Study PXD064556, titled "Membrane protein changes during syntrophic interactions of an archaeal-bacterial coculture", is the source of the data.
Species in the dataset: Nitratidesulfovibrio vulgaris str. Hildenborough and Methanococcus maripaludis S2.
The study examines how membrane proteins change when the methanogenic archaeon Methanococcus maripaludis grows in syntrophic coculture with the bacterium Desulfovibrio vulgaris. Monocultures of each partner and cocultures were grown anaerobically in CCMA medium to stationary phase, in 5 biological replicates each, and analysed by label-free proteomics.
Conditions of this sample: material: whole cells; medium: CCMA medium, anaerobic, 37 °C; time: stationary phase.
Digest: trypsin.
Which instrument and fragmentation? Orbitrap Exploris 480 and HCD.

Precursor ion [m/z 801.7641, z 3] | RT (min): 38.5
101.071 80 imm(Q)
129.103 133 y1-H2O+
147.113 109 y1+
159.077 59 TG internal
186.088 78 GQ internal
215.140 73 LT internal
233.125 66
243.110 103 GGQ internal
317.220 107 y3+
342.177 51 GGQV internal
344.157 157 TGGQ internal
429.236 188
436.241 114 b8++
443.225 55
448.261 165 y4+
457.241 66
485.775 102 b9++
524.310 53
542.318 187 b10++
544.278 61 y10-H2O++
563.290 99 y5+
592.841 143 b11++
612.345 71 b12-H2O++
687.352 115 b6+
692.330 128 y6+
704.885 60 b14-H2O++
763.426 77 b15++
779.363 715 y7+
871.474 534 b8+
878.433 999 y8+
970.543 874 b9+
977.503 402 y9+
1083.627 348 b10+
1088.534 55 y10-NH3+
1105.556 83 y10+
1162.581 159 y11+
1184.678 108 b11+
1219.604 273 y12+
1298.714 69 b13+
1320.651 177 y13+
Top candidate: KAMLQDIAVLTGGQVVSEDMGIK (confidence 99%)
Chemical formula: C103H179N27O34S2
Monoisotopic mass: 2402.2549 Da
Mass error: +6.5 ppm
Matched intensity: 94%
Neutral mass: 2402.270 Da
Order not shown by the fragments: K1-D6, I7-A8, G21-I22